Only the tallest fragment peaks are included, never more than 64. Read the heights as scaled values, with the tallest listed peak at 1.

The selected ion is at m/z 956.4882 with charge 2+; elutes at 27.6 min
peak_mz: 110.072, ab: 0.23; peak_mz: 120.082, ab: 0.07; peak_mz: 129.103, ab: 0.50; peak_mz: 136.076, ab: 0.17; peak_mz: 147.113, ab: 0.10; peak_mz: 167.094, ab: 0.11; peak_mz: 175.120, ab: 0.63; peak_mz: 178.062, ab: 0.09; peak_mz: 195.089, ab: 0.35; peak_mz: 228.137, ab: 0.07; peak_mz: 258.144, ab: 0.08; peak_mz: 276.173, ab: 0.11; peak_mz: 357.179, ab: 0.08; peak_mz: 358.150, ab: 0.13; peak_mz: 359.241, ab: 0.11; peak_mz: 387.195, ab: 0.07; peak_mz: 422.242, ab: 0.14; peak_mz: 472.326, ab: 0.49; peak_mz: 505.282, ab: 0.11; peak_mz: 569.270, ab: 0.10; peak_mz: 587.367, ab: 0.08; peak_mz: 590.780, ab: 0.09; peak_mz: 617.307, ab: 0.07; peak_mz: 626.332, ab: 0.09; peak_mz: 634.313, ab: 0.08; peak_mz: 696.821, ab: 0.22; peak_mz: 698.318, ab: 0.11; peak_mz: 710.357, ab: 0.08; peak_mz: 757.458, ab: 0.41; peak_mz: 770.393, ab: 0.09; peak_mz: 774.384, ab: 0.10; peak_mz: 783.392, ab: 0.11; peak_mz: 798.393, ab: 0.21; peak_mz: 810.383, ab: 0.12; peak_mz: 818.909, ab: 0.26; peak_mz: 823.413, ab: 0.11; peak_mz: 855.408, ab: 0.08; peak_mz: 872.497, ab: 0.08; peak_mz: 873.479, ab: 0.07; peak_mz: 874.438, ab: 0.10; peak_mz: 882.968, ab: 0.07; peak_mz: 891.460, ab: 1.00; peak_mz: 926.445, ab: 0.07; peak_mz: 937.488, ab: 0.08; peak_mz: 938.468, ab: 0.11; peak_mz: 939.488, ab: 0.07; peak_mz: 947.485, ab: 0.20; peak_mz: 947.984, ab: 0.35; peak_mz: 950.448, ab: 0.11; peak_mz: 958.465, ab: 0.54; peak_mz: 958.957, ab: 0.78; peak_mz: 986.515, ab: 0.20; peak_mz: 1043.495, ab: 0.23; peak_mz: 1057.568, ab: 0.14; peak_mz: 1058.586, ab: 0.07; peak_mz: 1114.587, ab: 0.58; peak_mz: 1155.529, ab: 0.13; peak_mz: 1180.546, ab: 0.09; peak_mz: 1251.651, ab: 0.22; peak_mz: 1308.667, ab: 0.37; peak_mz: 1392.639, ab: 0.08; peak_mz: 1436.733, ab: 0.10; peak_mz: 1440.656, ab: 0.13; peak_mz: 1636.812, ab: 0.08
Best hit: FKAEQGHGANN(deam)GIDIAIR [very strong]
PTMs: deamidation on N11
Calculated monoisotopic mass: 1910.9599 Da
Error: +1.0 ppm
Share of listed intensity explained: 51%
Bond coverage: 14 of 17
Measured neutral mass: 1910.962 Da
Residues whose order the peaks leave open: G12-D14, A16-I17
Labelled peaks: 110.072: Imm-H, 120.082: Imm-F, 167.094: int GH-CO, 175.120: y1+, 195.089: int GH, 276.173: b2+, 359.241: y3+, 472.326: y4+, 626.332: y12++, 710.357: y14-NH3++, 757.458: y7+, 770.393: a7+, 774.384: y15-H2O++, 783.392: y15++, 798.393: b7+, 818.909: y16++, 855.408: b8+, 872.497: y8+, 874.438: y17-NH3++, 882.968: y17++, 926.445: b9+, 947.485: prec-H2O++, 947.984: prec-NH3++, 1057.568: y10+, 1114.587: y11+, 1155.529: b11+, 1251.651: y12+, 1308.667: y13+, 1436.733: y14+, 1440.656: b14+, 1636.812: y16+

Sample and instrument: Protease: trypsin. These are HCD spectra.